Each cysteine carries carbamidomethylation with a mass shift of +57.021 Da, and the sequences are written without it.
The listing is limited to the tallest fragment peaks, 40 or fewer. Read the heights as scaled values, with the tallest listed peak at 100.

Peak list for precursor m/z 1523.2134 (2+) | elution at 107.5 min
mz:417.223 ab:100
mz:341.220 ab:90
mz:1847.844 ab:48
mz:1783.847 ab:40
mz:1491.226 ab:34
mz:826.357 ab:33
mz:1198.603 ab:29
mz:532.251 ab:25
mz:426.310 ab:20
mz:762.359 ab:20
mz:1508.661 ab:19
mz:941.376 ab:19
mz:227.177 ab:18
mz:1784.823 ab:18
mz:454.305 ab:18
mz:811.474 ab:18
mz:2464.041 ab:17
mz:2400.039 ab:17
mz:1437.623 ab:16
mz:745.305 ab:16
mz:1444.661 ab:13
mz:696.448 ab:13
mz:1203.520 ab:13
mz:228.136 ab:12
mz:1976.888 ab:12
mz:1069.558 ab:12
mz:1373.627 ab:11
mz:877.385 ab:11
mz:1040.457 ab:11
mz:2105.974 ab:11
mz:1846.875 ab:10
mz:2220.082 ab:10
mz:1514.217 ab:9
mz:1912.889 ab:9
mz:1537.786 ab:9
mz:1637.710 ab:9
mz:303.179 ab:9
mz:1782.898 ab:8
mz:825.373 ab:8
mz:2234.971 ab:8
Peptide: LLNIKNDEEEPLEASFYVDFM(+15.99)N(+0.98)NQR [95%]
PTMs: oxidation on M21 and deamidation on N22
Molecular formula: C133H201N33O47S
Monoisotopic mass: 3044.4073 Da
Intensity explained: 89%
Backbone bonds with an ion: 17 of 24
Ion assignments: 227.177 [b2], 228.136 [LN internal], 303.179 [y2], 341.220 [b3], 417.223 [y3], 426.310 [a4], 454.305 [b4], 532.251 [y4], 696.448 [b6], 762.359 [y6-CH4SO], 811.474 [b7], 826.357 [y6], 877.385 [y7-CH4SO], 1040.457 [y8], 1069.558 [b9], 1198.603 [b10], 1203.520 [y9], 1373.627 [y11-CH4SO], 1437.623 [y11], 1444.661 [y12-CH4SO], 1491.226 [p-CH4SO++], 1508.661 [y12], 1514.217 [p-H2O++], 1537.786 [b13], 1637.710 [y13], 1783.847 [y15-CH4SO], 1847.844 [y15], 1912.889 [y16-CH4SO], 1976.888 [y16], 2220.082 [b19], 2234.971 [y18], 2400.039 [y20-CH4SO], 2464.041 [y20]

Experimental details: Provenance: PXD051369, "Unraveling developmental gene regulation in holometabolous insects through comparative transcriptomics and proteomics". The sample was prepared from Bombyx mori. Conditions of this sample: material: whole animal; time: egg, freshly laid (white); stage: egg. Proteins were cut into peptides with trypsin. Instrument: Orbitrap Exploris 480, HCD.